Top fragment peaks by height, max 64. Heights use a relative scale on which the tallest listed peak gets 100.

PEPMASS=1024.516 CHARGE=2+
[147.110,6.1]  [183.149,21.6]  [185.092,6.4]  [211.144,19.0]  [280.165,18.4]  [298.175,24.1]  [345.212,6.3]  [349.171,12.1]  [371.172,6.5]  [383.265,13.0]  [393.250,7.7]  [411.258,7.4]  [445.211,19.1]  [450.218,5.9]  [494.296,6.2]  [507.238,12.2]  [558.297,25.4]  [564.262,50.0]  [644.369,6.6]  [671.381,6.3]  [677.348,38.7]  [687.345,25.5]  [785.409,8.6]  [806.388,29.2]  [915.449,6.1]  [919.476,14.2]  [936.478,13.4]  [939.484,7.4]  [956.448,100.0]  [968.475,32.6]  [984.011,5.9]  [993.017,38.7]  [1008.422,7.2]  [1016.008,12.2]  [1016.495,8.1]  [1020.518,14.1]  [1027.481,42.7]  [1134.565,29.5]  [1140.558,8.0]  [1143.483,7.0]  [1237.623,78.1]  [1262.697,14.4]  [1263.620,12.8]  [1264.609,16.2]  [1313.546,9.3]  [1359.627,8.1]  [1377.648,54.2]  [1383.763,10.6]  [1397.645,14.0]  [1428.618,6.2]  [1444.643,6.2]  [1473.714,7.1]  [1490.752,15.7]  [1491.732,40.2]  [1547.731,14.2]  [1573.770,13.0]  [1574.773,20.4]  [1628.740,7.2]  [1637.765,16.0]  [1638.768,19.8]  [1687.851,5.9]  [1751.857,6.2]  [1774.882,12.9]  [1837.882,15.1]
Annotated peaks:
y1: 147.110
y3: 349.171
y4: 450.218
y5: 507.238
y6: 564.262
y7: 677.348
y8: 806.388
y9: 919.476
y10: 1020.518
y11: 1134.565
y12: 1263.620
y13: 1377.648
y14: 1490.752
y15: 1637.765
y17: 1837.882
b2: 211.144
b3: 298.175
b4: 411.258
b5: 558.297
b6: 671.381
b7: 785.409
y13-H2O: 1359.627
y14-NH3: 1473.714
y15-CH4SO: 1573.770
b3-H2O: 280.165
b4-H2O: 393.250
b5-CH4SO: 494.296
a2: 183.149
a4: 383.265
parent-NH3++: 1016.008
internal-PS: 185.092
internal-PSIM(ox): 445.211
y15-CH4SO iso1: 1574.773
y15 iso1: 1638.768
Proposed peptides: {"LPSIM(ox)INENTLELGGTSDK": "99%"}
Elemental formula: C86H146N22O33S | Matched intensity: 51% | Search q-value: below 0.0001 | From protein: ZW10 C-terminal helical domain-containing protein (SMACR_03975, A0A8S9A4C1) | Protein positions: 268-286 | Organism: Sordaria macrospora | Precursor neutral mass: 2047.017 Da | Order taken from the database: L1-P2, S17-D18
Likely co-fragmented peptide: QLESFHM(ox)DGVNGITEC(cam)PIAPGDTFTYR/3 at m/z 1024.47, with y5 687.345, y8 956.448, y9 1027.481, y11 1237.623, y12 1397.645, b13 1444.643

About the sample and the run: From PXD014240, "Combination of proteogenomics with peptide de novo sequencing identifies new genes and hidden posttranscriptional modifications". The sample was taken from Sordaria macrospora. Recorded for this sample: strain: R19027 (wild type); genotype: wild type; genome: PRJNA391581; material: mycelium; time: 7 days; medium: BMM liquid medium; method: trypsin digestion, pH 8. Proteins were proteolysed with trypsin.